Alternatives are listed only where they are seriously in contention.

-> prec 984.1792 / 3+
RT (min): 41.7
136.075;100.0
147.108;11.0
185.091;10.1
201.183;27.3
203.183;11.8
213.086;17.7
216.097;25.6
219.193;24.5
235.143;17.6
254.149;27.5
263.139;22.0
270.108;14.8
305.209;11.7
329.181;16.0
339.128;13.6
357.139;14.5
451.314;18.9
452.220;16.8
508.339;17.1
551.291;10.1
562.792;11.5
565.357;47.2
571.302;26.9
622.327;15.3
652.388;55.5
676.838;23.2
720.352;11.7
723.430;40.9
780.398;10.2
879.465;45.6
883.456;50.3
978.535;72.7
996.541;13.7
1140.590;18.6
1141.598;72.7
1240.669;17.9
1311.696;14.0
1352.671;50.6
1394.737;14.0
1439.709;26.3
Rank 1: TNLVGHTGVVYVATVSPDGSLC(cam)ASGGK(itraq8)
Posterior probability: 0.99
Lower-ranked matches: none close
Molecular formula: C120[13C]7H208N35[15N]O42S | Theoretical neutral mass: 2949.5173 Da | Precursor mass error: -0.5 ppm | Bonds covered: 19 of 26 | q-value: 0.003 | Measured neutral mass: 2949.516 Da | Order not shown by the fragments: T1-N2, V4-H6, T7-G8, T14-V15, P17-D18, G19-S20
Peak annotations: 136.075 (Y immonium), 978.535 (b10), 1141.598 (b11), 652.388 (y4), 1352.671 (y11), 883.456 (y6), 565.357 (y3), 879.465 (b9), 723.430 (y5), 571.302 (b11²⁺), 1439.709 (y12), 216.097 (b2), 676.838 (y11²⁺), 263.139 (internal VY), 451.314 (y1), 1140.590 (y9), 1240.669 (b12), 213.086 (internal PD), 235.143 (internal VY-CO), 508.339 (y2), 329.181 (b3), 622.327 (b6), 270.108 (internal PDG), 357.139 (internal SPDG), 1311.696 (b13), 1394.737 (b14-H2O), 996.541 (y7), 305.209 (intact tag), 720.352 (y12²⁺), 562.792 (b11-NH3²⁺), 780.398 (b8), 185.091 (internal SP)

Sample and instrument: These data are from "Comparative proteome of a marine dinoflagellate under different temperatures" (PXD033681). Species sampled: Prorocentrum donghaiense. The study asks how temperature changes the proteome of the marine dinoflagellate Prorocentrum donghaiense. Cultures were acclimated semi-continuously at 19, 22, 25 and 28 °C, and two biological replicates per temperature were combined in one iTRAQ 8-plex set that was fractionated before LC-MS/MS. Trizol protein extraction, reduction/alkylation, trypsin digestion, C18 desalting, iTRAQ 8-plex labelling, high-pH reversed-phase fractionation, nano-LC-MS/MS on a Q Exactive. Experimental condition: material: cells; medium: K medium in filtered seawater (30 psu); itraq mix: 19, 22, 25 and 28 °C, two biological replicates each. The protease here was trypsin. Instrument: Q Exactive; fragmentation: HCD.